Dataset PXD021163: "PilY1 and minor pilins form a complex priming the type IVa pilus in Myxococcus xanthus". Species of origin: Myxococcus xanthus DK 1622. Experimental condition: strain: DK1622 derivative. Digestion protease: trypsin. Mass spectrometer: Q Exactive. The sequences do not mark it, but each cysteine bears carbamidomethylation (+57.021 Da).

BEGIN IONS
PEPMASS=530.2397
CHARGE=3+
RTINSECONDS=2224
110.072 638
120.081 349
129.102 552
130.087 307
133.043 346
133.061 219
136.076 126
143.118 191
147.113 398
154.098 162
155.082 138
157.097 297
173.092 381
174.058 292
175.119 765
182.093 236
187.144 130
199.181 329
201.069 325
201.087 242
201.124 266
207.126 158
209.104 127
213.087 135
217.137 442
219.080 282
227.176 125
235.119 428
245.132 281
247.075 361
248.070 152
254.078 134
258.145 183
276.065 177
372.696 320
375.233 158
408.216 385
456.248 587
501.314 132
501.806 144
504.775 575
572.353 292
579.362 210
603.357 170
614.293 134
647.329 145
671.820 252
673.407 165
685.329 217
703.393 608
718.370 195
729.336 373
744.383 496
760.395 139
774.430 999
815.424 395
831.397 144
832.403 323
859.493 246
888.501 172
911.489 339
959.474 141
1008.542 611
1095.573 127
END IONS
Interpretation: MDCSSPHAMANLVR
Confidence: 99%
Mods: only the fixed ones; Share of listed intensity explained: 39%; Backbone bonds with an ion: 10 of 13; Observed mass: 1587.697 Da; Residues whose order the peaks leave open: C3-S4, N11-V13
Peaks accounted for: 110.072: imm. H | 133.043: imm. C(cam) | 175.119: y1 | 219.080: a2 | 247.075: b2 | 456.248: y8++ | 501.314: y4 | 504.775: y9++ | 572.353: y5 | 671.820: y12++ | 703.393: y6 | 729.336: y13++ | 774.430: y7 | 911.489: y8 | 1008.542: y9 | 1095.573: y10